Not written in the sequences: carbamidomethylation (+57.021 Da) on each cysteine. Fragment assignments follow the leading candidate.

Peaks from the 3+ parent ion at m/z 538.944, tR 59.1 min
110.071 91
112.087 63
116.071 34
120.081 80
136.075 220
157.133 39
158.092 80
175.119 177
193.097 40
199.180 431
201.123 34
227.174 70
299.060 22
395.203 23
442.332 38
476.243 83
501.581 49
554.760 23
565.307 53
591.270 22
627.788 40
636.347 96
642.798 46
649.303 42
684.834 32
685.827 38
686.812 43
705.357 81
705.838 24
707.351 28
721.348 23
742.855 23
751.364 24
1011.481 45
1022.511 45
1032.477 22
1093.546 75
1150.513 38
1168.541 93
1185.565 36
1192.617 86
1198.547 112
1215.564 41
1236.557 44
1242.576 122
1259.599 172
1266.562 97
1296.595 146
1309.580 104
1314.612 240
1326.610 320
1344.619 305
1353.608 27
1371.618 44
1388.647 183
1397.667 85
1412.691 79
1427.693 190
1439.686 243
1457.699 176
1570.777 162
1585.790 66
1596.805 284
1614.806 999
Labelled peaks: nothing assigned
Interpretation: unknown

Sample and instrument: Enzyme used for proteolysis: trypsin. The spectra were recorded on Q Exactive.